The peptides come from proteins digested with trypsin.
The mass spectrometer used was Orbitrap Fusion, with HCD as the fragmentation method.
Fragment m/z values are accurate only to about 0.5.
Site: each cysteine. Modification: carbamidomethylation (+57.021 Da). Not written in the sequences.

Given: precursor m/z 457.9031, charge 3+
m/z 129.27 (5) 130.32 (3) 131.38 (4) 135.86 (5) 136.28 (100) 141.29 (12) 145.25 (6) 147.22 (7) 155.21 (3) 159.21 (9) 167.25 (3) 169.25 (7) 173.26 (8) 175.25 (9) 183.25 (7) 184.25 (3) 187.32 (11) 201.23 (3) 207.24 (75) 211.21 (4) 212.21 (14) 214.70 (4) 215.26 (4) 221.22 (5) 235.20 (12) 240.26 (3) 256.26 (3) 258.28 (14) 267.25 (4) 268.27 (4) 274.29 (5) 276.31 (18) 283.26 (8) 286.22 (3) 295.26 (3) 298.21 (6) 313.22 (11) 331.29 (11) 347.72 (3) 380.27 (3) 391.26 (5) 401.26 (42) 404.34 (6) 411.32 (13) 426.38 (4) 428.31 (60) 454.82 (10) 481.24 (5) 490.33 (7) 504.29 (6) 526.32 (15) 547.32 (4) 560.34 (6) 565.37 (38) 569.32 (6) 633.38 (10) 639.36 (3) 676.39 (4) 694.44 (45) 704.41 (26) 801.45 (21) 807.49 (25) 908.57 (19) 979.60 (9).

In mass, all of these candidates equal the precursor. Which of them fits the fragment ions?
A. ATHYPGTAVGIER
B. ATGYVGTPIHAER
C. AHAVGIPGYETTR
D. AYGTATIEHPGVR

D - AYGTATIEHPGVR.

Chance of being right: 99%
Interpreted peaks:
* 136.28 = immonium Y
* 175.25 = y(1)
* 207.24 = a(2)
* 214.70 = y(4)(2+)
* 235.20 = b(2)
* 256.26 = y(2)-H2O
* 313.22 = y(3)-H2O
* 331.29 = y(3)
* 347.72 = y(6)(2+)
* 411.32 = y(4)-NH3
* 428.31 = y(4)
* 454.82 = y(8)(2+)
* 490.33 = y(9)(2+)
* 565.37 = y(5) or b(6)
* 569.32 = y(11)(2+)
* 676.39 = y(6)-H2O
* 694.44 = y(6)
* 807.49 = y(7) or b(8)
* 908.57 = y(8)
* 979.60 = y(9)